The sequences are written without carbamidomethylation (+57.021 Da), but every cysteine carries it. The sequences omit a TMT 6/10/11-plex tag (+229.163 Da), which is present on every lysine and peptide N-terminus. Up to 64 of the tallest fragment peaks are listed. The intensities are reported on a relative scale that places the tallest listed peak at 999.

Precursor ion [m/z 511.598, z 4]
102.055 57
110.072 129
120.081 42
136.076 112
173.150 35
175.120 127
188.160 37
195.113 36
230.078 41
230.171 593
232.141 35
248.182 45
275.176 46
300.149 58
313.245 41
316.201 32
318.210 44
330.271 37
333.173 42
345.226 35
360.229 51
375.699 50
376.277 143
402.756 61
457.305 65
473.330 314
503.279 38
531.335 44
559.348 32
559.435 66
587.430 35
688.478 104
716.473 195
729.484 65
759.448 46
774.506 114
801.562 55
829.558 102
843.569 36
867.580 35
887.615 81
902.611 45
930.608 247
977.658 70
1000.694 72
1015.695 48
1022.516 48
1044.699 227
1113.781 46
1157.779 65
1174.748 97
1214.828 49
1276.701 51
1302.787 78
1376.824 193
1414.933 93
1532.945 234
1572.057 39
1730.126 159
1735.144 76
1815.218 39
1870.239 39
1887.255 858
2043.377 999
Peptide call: KELTLLGKPK
ID confidence: 0.99
Calculated mass: 2042.3639 Da; Matched intensity: 44%; Cleavages seen: 8 of 9; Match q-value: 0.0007; From protein: Transcription factor A, mitochondrial (TFAM, Q00059); Species: Homo sapiens; Measured neutral mass: 2042.363 Da; Order not shown by the fragments: G7-K8
Labelled peaks:
- 102.055: immonium E
- 230.171: whole tag
- 376.277: y1
- 473.330: y2
- 559.435: a1
- 587.430: b1
- 688.478: a2
- 716.473: b2
- 801.562: a3
- 829.558: b3
- 887.615: y4
- 902.611: a4
- 930.608: b4
- 1000.694: y5
- 1113.781: y6
- 1214.828: y7
- 2043.377: precursor

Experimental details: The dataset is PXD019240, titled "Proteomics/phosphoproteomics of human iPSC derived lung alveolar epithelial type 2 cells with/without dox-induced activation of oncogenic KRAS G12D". Sample source (organism): Homo sapiens. Experimental condition: strain: iPSC line with NKX2-1 GFP and SFTPC tdTomato reporters; material: iPSC-derived alveolar epithelial type 2 cells; genotype: doxycycline-inducible KRAS G12D in AAVS1; extract: whole proteome; tmt mix: doxycycline vs vehicle. Digest: trypsin. Source instrument: Q Exactive HF-X. The peak lists were processed by MaxQuant, which moves fragments of known charge to their 1+ m/z.